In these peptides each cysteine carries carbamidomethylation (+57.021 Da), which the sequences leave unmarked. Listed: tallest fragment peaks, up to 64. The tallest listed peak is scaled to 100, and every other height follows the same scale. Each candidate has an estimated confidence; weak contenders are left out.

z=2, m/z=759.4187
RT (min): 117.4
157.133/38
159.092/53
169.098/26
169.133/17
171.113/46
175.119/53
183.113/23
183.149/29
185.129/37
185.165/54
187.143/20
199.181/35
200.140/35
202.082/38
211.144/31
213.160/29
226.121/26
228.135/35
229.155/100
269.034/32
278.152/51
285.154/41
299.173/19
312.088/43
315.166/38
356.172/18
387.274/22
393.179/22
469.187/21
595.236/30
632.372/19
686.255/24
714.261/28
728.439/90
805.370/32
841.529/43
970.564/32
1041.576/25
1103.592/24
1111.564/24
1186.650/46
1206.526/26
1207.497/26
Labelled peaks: 175.119: y1, 728.439: y7, 841.529: y8, 970.564: y9, 1186.650: y11, 185.129: b2, 157.133: a2, 228.135: int. GAV
Top hit: ALFSEELGAVVQVR [fairly high]
Modified residues: none; Calculated monoisotopic mass: 1516.8249 Da; Share of listed intensity explained: 25%; Backbone bonds with an ion: 6 of 13; From protein: Phosphoribosylformylglycinamidine synthase (purL, Q1LM77); Protein positions: 972-985; Order not fixed by the main ion series: A1-L2, S4-E5, G8-V13

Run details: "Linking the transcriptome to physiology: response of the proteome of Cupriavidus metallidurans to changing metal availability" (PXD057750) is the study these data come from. Taxonomy: Cupriavidus metallidurans CH34. Conditions of this sample: medium: Tris-buffered mineral salt medium with sodium gluconate. Digestion protease: trypsin. Recorded with HCD fragmentation (instrument: Orbitrap Exploris 480).